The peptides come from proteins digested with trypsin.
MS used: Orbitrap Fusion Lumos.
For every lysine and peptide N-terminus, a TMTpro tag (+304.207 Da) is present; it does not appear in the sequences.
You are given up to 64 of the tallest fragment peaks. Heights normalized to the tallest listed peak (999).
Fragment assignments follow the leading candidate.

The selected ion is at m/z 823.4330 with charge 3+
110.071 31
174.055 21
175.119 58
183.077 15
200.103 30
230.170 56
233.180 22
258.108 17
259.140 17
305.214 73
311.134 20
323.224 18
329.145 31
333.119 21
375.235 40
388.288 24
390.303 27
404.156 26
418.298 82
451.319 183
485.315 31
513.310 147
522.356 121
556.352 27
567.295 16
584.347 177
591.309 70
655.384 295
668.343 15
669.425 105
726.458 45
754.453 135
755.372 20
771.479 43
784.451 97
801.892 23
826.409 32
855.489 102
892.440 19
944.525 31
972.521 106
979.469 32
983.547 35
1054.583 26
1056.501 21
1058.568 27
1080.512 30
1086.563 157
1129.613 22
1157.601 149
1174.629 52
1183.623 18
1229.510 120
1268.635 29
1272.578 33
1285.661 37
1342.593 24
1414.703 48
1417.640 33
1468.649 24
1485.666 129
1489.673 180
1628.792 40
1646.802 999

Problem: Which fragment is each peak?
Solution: 451.32 -> y1 +K; 522.36 -> y2 +A; 669.43 -> y3 +F; 784.45 -> y4 +D; 855.49 -> y5 +A; 983.55 -> y6 +Q; 1054.58 -> y7 +A; 1183.62 -> y8 +E; 513.31 -> b2 +AH; 584.35 -> b3 +A; 655.38 -> b4 +A; 754.45 -> b5 +V; 972.52 -> b6 +W(diox); 1086.56 -> b7 +N; 1157.60 -> b8 +A; 1285.66 -> b9 +Q; 1414.70 -> b10 +E; 1268.64 -> b9-NH3; 485.32 -> a2; 556.35 -> a3; 726.46 -> a5; 944.53 -> a6; 1058.57 -> a7; 1129.61 -> a8; 200.10 -> internal-AQ; 258.11 -> internal-QE; 311.13 -> internal-AQE-H2O; 329.15 -> internal-AQE; 333.12 -> internal-W(diox)N; 404.16 -> internal-W(diox)NA; 110.07 -> imm. H; 305.21 -> intact tag

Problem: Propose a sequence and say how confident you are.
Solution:
#1 AHAAVW(diox)NAQEAQADFAK (confidence 0.90)

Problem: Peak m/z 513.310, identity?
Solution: The peak at m/z 513.310 is b2: the first 2 residues (AH), charge 1+.

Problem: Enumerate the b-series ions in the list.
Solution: b2, b3, b4, b5, b6, b7, b8, b9 and b10.